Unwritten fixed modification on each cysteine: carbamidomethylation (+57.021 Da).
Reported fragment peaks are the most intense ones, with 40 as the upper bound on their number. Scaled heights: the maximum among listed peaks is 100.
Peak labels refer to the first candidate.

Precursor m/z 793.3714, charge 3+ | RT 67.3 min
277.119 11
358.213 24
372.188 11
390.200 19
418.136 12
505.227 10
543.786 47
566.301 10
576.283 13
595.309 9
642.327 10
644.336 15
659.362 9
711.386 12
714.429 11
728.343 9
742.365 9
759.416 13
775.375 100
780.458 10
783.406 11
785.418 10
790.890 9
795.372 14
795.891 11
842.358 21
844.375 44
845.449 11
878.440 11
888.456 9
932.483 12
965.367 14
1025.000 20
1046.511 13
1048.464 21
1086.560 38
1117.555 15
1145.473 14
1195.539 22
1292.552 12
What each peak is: {"775.375": "y(6)", "888.456": "y(7)", "1086.560": "y(9)", "543.786": "y(9)²⁺", "728.343": "b(7)", "1145.473": "b(10)", "1292.552": "b(11)", "418.136": "internal-CEQ"}
Call: DVIDGDLCEQFPTLPM(ox)DLQR, probability 90%
PTMs: oxidation on M16
Monoisotopic mass: 2377.0930 Da
Cleavages seen: 5 of 19
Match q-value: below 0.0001
Precursor neutral mass: 2377.092 Da
Stretches of unproven order: D1-L7, C8-Q10, P12-T13, P15-R20
Another precursor seems to contribute: EFIFGFPPCWER (2+), giving b(2) 277.119, b(3) 390.200, y(6) 844.375, y(8) 1048.464, y(9) 1195.539

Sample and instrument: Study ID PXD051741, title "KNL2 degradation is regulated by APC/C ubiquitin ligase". Sample from Arabidopsis thaliana. Sample conditions: extract: IgG bead affinity purification, in-gel tryptic digest. Cleaved with trypsin. The instrument in this experiment was maXis.